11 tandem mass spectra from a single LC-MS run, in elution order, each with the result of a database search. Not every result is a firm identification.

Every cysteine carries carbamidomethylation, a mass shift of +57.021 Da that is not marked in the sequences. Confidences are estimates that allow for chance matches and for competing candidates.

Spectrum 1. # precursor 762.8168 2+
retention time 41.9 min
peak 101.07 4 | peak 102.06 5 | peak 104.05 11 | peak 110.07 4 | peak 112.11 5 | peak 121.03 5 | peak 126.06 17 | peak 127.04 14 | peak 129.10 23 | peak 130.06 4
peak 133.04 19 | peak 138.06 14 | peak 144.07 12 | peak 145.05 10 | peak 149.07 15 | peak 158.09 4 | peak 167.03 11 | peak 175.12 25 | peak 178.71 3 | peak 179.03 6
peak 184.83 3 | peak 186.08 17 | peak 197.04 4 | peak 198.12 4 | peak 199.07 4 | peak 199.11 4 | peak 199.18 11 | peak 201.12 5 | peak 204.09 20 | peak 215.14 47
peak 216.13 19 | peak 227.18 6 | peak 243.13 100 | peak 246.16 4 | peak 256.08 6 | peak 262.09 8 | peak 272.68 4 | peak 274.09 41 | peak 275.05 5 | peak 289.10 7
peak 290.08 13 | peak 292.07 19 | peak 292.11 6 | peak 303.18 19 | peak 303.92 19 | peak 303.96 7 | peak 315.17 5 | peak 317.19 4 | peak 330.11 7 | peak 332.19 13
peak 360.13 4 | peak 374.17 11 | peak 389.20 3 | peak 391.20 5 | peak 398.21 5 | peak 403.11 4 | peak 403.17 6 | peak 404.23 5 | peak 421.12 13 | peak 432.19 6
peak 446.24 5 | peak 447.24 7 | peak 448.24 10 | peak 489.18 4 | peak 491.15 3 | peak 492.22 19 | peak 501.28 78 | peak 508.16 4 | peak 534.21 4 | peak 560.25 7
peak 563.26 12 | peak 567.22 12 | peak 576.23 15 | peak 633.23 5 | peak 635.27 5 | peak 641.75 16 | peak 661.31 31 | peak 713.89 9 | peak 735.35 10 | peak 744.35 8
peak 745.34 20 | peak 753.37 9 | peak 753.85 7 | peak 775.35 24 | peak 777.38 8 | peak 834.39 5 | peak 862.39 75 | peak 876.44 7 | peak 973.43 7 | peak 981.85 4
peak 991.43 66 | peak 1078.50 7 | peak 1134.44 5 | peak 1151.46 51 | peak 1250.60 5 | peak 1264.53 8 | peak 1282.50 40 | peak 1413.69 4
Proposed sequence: LEMCESNCPTGAR (99%)
Chemical formula: C58H97N19O23S3; Monoisotopic mass: 1523.6167 Da; Explained intensity: 54%; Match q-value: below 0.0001
Peaks accounted for:
imm E 102.06
imm M 104.05
imm C(cam) 133.04
y1-NH3 158.09
y1 175.12
PT internal 199.11
a2 215.14
b2 243.13
y2 246.16
CE-CO internal 262.09
CE internal 290.08
y3 303.18
b3 374.17
EMC-H2O internal 403.11
y4 404.23
EMC internal 421.12
y5 501.28
b4 534.21
y10-H2O++ 567.22
y10++ 576.23
y11++ 641.75
y6 661.31
y7 775.35
y8 862.39
y9-H2O 973.43
y9 991.43
y10-NH3 1134.44
y10 1151.46
y11 1282.50

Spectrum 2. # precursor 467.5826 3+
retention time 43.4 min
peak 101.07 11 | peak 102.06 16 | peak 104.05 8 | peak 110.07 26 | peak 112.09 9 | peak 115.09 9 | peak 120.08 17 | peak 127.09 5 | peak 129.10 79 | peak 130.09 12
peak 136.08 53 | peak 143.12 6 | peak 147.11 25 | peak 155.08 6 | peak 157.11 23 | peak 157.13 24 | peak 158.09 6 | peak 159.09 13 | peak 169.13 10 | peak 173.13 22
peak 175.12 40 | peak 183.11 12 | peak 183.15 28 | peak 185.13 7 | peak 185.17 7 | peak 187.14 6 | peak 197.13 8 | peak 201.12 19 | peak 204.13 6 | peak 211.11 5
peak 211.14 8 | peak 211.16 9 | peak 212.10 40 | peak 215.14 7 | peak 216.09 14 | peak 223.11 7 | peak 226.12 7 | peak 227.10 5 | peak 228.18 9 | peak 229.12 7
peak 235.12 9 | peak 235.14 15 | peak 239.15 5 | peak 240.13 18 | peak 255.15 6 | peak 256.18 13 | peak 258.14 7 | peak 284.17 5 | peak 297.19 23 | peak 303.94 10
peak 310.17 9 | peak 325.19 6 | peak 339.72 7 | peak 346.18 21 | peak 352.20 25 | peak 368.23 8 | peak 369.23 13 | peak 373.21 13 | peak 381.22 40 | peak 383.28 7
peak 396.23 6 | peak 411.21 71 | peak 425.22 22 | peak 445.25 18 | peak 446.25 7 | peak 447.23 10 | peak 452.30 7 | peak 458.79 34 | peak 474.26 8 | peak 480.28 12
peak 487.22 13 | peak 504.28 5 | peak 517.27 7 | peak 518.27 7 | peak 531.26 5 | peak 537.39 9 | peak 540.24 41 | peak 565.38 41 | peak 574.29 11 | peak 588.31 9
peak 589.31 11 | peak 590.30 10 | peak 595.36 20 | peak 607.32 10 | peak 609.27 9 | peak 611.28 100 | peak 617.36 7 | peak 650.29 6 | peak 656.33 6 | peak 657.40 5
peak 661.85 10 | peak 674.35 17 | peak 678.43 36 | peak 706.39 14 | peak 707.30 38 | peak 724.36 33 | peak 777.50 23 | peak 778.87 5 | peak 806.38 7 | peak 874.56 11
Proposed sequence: NRESYGVTLPHK (99%)
Chemical formula: C61H97N19O19; Monoisotopic mass: 1399.7208 Da; Explained intensity: 22%; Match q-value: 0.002
Peaks accounted for:
imm E 102.06
imm H 110.07
imm R-NH3 112.09
y1-H2O 129.10
y1-NH3 130.09
imm Y 136.08
y1 147.11
y4-NH3++ 239.15
y2 284.17
y3 381.22
b4 487.22
y5 595.36
b5 650.29
b6 707.30
b7 806.38
Probable second peptide in the scan: GGPLADSYR (2+), giving y1 175.12, b3 212.10, b4 325.19, b5 396.23, y3 425.22, y4 540.24, y5 611.28, y6 724.36

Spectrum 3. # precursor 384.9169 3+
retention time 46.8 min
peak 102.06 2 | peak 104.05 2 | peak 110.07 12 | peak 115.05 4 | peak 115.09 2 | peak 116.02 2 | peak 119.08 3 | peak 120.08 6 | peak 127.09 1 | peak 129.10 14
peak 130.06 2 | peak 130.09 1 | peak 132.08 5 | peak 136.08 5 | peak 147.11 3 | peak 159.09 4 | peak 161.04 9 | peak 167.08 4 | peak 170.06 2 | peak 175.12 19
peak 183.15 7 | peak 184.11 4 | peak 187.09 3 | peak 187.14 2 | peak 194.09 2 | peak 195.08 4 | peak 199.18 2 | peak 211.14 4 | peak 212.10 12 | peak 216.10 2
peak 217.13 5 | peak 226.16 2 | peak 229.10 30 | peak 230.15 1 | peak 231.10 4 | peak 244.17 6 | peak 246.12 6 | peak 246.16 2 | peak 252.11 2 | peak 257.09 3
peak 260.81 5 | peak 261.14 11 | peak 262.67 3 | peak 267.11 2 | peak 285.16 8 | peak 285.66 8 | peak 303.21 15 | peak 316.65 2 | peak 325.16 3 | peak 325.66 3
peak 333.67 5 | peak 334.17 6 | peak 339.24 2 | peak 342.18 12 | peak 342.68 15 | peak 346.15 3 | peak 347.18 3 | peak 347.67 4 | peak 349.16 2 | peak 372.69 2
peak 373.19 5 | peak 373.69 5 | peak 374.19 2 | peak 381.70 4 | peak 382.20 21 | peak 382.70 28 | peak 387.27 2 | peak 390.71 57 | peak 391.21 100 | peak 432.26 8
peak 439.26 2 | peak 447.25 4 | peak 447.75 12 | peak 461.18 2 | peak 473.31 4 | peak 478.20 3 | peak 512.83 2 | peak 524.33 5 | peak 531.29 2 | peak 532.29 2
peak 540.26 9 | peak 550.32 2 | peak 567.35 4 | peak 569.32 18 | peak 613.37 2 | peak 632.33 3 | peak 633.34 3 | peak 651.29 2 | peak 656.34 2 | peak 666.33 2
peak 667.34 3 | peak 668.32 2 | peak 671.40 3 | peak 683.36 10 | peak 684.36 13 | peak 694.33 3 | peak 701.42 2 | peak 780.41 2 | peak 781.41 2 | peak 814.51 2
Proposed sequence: KPIIDITKPK (90%)
Chemical formula: C54H97N13O14; Monoisotopic mass: 1151.7278 Da; Explained intensity: 7%; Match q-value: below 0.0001
Peaks accounted for:
y1-H2O 129.10
y1-NH3 130.09
y1 147.11
b2 226.16
y2 244.17
b3 339.24
y4 473.31
y9++ 512.83
b5-NH3 550.32
b5 567.35
y6 701.42
y7 814.51

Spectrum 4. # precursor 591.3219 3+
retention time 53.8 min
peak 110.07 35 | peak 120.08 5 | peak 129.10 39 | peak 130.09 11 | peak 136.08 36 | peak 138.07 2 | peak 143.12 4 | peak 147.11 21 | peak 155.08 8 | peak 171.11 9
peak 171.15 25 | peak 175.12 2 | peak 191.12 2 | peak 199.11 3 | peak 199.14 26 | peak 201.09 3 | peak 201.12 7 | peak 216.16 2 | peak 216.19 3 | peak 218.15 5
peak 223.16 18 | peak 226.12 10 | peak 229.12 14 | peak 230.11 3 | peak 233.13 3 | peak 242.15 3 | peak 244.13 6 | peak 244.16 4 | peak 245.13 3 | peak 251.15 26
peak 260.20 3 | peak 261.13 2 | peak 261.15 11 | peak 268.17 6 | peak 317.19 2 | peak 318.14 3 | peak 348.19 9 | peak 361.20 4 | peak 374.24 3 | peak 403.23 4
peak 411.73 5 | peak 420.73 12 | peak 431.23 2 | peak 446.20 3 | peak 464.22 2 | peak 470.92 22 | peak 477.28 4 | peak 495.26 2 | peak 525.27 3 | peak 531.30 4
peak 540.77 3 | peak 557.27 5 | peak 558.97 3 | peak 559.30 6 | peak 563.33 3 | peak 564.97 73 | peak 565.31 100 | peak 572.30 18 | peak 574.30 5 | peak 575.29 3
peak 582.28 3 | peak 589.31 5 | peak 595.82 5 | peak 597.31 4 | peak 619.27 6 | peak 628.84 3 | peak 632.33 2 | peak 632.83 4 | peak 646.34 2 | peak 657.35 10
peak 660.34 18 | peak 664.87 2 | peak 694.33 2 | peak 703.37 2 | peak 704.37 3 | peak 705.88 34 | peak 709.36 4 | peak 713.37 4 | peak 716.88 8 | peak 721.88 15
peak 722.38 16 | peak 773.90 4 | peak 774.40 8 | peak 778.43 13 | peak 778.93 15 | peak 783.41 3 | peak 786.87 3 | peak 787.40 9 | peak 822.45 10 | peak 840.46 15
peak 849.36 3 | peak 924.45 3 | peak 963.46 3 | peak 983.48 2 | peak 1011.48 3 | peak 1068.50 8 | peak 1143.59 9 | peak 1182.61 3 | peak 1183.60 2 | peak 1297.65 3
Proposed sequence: VVYPGLPSHPQHELAK (99%)
Chemical formula: C82H126N22O22; Monoisotopic mass: 1770.9417 Da; Explained intensity: 36%; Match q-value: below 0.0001
Peaks accounted for:
imm H 110.07
y1-H2O 129.10
y1-NH3 130.09
imm Y 136.08
y1 147.11
a2 171.15
b2 199.14
y2-NH3 201.12
y2 218.15
PGL internal 268.17
YPG internal 318.14
y7++ 411.73
YPGL internal 431.23
y13+++ 470.92
y14+++ 525.27
y10++ 572.30
PGLPSH internal 589.31
y11++ 628.84
y12++ 657.35
y13++ 705.88
y7 822.45
y10 1143.59

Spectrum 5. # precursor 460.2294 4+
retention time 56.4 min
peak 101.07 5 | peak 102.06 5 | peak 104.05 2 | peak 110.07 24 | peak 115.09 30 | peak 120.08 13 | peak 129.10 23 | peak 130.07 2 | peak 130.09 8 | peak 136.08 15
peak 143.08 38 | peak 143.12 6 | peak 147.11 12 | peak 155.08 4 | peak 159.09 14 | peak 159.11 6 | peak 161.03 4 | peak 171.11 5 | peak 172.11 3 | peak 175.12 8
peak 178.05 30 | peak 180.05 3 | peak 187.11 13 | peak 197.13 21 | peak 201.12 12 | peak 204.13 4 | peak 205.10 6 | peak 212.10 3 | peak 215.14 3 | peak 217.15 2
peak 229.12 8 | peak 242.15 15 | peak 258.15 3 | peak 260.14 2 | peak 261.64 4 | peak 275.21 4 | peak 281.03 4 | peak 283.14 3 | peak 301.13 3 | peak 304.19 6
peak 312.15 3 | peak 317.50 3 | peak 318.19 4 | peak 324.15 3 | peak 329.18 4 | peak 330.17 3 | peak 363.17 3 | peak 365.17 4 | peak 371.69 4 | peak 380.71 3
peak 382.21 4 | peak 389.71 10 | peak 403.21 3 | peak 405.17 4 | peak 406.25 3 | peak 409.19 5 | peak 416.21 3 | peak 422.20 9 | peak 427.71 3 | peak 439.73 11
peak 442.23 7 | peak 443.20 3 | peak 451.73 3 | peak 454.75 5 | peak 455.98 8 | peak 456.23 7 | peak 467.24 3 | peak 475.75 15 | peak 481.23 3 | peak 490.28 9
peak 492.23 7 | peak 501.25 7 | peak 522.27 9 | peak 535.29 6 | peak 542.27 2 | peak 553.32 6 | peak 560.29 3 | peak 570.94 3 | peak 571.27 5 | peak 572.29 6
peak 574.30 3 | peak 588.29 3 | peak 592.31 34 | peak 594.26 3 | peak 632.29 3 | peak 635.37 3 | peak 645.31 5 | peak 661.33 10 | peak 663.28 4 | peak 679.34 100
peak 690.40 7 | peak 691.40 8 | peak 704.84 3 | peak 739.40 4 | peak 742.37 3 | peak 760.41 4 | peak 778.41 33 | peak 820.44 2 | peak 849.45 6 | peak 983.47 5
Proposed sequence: KTHLCDVEIPGQGPMR (90%)
Chemical formula: C77H128N24O24S2; Monoisotopic mass: 1836.8975 Da; Explained intensity: 13%; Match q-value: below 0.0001
Peaks accounted for:
imm Q 101.07
imm E 102.06
imm M 104.05
imm H 110.07
y1 175.12
b5-NH3++ 312.15
y7-NH3++ 363.17
y7++ 371.69
y3 403.21
b7++ 427.71
y4-NH3 443.20
precursor-NH3++++ 455.98
precursor-NH3++++ isotope 456.23
b8++ 492.23
y5-NH3 571.27
y5 588.29
y6 645.31
y7 742.37
b8 983.47

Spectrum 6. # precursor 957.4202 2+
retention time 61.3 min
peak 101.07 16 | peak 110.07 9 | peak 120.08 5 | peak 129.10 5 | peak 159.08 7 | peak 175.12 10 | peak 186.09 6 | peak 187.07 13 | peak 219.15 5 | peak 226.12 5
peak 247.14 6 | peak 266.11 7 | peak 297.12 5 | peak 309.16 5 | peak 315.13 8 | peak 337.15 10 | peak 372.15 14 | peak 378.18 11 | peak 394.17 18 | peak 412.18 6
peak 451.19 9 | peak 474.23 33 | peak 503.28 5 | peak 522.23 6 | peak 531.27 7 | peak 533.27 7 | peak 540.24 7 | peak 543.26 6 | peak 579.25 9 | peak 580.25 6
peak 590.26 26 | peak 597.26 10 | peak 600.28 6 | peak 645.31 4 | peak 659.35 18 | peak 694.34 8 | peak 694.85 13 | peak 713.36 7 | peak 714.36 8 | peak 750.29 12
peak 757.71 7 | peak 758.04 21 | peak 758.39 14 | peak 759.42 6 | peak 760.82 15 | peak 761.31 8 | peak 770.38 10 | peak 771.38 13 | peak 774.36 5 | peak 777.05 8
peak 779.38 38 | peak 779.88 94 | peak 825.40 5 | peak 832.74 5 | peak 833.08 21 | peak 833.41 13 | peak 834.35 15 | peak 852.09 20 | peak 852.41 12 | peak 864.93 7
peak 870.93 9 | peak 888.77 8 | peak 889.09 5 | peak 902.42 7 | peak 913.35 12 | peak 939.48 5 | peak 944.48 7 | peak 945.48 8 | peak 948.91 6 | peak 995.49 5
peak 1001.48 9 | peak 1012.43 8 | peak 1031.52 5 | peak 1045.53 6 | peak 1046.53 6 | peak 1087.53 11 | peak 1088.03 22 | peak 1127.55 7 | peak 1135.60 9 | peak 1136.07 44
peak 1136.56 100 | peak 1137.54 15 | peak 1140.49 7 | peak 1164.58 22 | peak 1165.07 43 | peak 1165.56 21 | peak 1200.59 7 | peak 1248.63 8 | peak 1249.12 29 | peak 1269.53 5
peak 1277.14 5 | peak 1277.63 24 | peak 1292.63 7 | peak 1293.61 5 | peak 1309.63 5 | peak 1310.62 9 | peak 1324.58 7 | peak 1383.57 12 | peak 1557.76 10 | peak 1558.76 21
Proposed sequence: FVFHNEQVYCPDCAK (99%)
Chemical formula: C85H120N22O25S2; Monoisotopic mass: 1912.8236 Da; Explained intensity: 17%; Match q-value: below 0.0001
Peaks accounted for:
imm Q 101.07
imm H 110.07
imm F 120.08
y1-H2O 129.10
a2 219.15
b2 247.14
y3 378.18
a4 503.28
b4 531.27
y5 590.26
b5 645.31
y6 750.29
y12++ 760.82
b6 774.36
y13++ 834.35
b7 902.42
y7 913.35
precursor-NH3++ 948.91
b8 1001.48
y8 1012.43
y9 1140.49
y10 1269.53
b10 1324.58
y11 1383.57

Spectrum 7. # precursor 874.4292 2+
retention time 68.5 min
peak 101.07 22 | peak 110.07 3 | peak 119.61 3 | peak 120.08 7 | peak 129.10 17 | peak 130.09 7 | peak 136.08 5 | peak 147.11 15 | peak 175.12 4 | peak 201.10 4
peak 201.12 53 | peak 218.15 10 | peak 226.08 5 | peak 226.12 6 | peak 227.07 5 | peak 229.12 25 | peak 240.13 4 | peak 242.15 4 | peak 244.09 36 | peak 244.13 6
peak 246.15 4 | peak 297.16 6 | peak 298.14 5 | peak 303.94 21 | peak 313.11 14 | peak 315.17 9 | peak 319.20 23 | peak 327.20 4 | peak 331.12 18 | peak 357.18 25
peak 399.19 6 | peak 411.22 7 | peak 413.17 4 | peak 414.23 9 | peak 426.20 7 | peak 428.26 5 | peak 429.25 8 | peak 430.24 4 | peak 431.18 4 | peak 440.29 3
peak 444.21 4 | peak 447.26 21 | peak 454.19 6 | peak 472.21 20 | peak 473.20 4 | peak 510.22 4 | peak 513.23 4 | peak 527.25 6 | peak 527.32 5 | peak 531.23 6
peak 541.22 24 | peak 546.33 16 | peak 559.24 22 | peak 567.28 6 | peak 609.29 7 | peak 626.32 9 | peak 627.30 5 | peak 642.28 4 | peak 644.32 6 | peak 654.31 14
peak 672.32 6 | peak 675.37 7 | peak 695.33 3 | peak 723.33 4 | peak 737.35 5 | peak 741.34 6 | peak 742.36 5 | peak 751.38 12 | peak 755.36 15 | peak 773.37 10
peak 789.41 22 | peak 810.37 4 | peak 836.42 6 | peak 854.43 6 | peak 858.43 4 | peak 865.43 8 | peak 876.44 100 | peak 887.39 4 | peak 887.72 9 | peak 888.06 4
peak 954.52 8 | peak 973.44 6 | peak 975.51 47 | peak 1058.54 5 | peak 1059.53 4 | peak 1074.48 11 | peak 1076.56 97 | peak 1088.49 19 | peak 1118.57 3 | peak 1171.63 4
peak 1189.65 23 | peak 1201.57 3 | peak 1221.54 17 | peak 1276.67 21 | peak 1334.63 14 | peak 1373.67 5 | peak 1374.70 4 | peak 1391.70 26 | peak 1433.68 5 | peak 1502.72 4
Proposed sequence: DKAVLFTYDQYQEK (90%)
Chemical formula: C80H118N18O26; Monoisotopic mass: 1746.8465 Da; Explained intensity: 16%; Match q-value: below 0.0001
Peaks accounted for:
imm Q 101.07
imm F 120.08
y1-H2O 129.10
y1-NH3 130.09
imm Y 136.08
y1 147.11
b2-H2O 226.12
b2 244.13
b3-H2O 297.16
b3-NH3 298.14
b3 315.17
b4 414.23
b5 527.32
y4 567.28
y5 695.33
y6 810.37
precursor-H2O++ 865.43
y8 1074.48
y9 1221.54
y10 1334.63
y11 1433.68

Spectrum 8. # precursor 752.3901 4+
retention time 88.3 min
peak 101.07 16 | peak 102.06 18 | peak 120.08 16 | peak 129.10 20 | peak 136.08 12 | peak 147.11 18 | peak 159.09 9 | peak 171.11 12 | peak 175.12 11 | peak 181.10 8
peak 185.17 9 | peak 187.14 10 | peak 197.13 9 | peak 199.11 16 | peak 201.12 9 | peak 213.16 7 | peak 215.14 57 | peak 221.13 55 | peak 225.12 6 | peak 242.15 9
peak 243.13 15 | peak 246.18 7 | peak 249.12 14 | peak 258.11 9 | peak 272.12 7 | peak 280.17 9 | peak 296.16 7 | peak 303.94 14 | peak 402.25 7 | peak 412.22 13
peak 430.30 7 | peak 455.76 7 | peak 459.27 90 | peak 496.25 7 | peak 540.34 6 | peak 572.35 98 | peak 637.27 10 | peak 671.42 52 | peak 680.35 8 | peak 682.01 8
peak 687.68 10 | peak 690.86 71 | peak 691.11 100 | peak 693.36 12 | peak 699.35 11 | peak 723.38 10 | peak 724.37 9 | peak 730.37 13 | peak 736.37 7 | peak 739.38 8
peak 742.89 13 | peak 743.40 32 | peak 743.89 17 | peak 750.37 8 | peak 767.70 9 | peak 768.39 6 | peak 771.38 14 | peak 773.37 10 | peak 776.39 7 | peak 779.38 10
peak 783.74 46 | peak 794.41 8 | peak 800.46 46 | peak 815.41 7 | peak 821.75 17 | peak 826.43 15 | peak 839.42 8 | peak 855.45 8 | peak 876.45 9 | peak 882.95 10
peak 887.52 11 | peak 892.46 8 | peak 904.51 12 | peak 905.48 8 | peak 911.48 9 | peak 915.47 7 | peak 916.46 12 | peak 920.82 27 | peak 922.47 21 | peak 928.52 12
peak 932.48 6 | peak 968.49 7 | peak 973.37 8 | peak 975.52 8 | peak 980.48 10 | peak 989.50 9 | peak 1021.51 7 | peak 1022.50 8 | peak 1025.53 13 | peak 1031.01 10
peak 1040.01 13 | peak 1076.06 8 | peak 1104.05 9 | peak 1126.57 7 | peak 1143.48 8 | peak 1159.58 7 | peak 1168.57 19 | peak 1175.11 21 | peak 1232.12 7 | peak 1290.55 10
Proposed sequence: EIAEAIKNHEELKVDEETQEVLGNLR (90%)
Chemical formula: C128H212N36O47; Monoisotopic mass: 3005.5306 Da; Explained intensity: 37%; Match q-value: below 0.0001
Peaks accounted for:
imm Q 101.07
a1 102.06
y1 175.12
a2 215.14
b2-H2O 225.12
b2 243.13
AEA internal 272.12
b3-H2O 296.16
y3 402.25
y8-H2O++ 455.76
y4 459.27
b5-H2O 496.25
y5 572.35
y6 671.42
b12-H2O++ 680.35
b19+++ 736.37
b20+++ 779.38
b14-NH3++ 794.41
y7 800.46
y22+++ 855.45
b16-NH3++ 916.46
y8 928.52
b17-H2O++ 980.48
b17++ 989.50
b18-H2O++ 1031.01
b18++ 1040.01
b19++ 1104.05
y19++ 1126.57
b20-H2O++ 1159.58
b20++ 1168.57

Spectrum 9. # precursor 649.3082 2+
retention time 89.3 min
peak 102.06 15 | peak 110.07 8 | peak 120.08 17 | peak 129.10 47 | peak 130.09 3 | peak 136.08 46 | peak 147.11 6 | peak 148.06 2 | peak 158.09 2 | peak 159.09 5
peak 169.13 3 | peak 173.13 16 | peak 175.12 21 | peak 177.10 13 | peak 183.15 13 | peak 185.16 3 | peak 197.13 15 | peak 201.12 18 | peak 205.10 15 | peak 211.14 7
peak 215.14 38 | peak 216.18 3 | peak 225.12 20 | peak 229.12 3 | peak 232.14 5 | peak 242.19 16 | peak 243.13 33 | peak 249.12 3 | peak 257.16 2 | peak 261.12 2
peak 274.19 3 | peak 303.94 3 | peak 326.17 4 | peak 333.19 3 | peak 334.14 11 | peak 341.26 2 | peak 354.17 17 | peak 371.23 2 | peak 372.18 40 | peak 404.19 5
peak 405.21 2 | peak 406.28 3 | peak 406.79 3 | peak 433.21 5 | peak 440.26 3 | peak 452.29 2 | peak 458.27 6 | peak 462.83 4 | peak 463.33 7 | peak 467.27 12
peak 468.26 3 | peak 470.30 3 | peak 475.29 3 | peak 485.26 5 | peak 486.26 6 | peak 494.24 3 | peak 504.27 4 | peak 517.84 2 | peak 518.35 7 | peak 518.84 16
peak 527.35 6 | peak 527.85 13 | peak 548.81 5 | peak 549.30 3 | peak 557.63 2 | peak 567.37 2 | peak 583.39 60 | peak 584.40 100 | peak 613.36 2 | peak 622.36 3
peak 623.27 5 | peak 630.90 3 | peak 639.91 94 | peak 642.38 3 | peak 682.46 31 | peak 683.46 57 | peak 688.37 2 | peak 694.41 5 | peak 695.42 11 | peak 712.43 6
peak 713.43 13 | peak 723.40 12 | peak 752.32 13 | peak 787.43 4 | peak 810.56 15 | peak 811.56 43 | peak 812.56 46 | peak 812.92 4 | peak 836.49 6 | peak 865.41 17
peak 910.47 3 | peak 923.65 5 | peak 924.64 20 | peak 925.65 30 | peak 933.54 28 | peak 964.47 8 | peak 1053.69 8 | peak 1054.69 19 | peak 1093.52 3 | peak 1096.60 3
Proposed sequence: GFEVIEEFDGR (90%)
Chemical formula: C58H84N14O20; Monoisotopic mass: 1296.5986 Da; Explained intensity: 12%; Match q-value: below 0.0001
Peaks accounted for:
imm E 102.06
imm F 120.08
y1-NH3 158.09
y1 175.12
a2 177.10
b2 205.10
y2 232.14
b3 334.14
b4 433.21
y4 494.24
y5 623.27
y6 752.32
y7 865.41
y8 964.47
y9 1093.52
Probable second peptide in the scan: ELELKVPLVVR (2+), giving b2 243.13, y2 274.19, b3 372.18, b4 485.26, y5 583.39, b5 613.36, y6 682.46, b6 712.43, y7 810.56, y8 923.65

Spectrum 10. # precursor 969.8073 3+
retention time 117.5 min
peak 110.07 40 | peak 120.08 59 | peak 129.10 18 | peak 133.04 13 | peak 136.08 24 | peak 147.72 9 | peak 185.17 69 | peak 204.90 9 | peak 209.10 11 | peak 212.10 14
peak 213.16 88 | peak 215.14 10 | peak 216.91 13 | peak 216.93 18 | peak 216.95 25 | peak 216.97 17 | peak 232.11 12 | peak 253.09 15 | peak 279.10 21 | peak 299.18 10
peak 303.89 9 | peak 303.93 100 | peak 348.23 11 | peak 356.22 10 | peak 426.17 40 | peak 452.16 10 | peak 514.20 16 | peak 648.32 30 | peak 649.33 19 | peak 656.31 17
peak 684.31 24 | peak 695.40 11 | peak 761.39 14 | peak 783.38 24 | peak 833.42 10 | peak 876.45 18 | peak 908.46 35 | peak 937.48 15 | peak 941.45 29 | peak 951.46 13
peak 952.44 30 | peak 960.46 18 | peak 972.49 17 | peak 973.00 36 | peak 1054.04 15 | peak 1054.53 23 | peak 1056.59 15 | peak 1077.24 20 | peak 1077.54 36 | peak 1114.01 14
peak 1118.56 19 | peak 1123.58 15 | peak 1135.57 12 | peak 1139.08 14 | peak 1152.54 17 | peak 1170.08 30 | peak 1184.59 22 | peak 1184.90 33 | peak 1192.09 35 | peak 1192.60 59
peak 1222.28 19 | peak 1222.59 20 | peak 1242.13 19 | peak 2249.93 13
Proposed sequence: YDFVFEYPRPVMPNMIFLGGINCK (45%); YDFVFEYPRPVMPNMIFIGGINCK (45%)
The I/L forms fit the peaks equally well.
Peaks accounted for, assuming the first:
imm F 120.08
y1-H2O 129.10
imm C(cam) 133.04
imm Y 136.08
b2 279.10
b3 426.17
y6 648.32
y7 761.39
y8 908.46
y17++ 972.49
y17++ isotope 973.00
y18++ 1054.04
y19++ 1118.56
y10-NH3 1135.57
y20++ 1192.09

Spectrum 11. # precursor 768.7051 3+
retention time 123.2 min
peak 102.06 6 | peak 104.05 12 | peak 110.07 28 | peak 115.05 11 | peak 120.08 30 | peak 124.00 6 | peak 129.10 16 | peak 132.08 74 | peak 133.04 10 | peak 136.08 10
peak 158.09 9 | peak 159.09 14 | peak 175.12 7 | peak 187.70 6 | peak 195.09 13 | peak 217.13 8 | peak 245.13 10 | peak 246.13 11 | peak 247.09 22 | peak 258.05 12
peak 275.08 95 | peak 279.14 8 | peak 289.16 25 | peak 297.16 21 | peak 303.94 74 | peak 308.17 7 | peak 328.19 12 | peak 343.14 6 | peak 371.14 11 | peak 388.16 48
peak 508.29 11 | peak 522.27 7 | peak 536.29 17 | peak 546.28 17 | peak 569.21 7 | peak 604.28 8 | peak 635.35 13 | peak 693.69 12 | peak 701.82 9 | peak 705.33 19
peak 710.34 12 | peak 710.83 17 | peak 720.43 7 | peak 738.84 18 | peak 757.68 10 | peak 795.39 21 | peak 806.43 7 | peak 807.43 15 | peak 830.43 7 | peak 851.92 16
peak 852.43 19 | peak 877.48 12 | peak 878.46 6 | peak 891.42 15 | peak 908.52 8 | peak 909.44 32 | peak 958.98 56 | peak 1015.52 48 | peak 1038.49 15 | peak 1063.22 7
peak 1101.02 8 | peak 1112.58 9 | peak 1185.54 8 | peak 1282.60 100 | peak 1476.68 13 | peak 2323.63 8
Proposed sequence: NCLVDLLGHPFFWTWENR (99%)
Chemical formula: C108H150N28O27S; Monoisotopic mass: 2303.0946 Da; Explained intensity: 61%; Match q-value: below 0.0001
Peaks accounted for:
imm E 102.06
imm H 110.07
imm F 120.08
imm C(cam) 133.04
y1-NH3 158.09
imm W 159.09
y1 175.12
GH internal 195.09
PF-CO internal 217.13
PF internal 245.13
a2 247.09
b2-NH3 258.05
b2 275.08
y2 289.16
LGH internal 308.17
LVD internal 328.19
b3-NH3 371.14
b3 388.16
y4 604.28
y10-NH3++ 701.82
y5 705.33
y10++ 710.34
y11++ 738.84
y12++ 795.39
y13++ 851.92
y6 891.42
y14++ 909.44
y15++ 958.98
y16++ 1015.52
y7 1038.49
y8 1185.54
y9 1282.60
y11 1476.68

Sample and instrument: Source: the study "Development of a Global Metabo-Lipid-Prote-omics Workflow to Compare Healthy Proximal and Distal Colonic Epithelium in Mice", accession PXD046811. Source organism: Mus musculus. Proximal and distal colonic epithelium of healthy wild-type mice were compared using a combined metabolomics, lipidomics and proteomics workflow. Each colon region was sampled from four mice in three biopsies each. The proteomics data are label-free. MTBE/MeOH/NH4Cl extraction; protein pellet lysed in urea, reduced, alkylated, trypsin digested, C18 desalted; nanoLC Q Exactive HF-X, DDA, positive mode. Sample details: genotype: wild type; health: healthy. Digested with trypsin. Acquisition details: instrument Q Exactive HF-X, fragmentation HCD.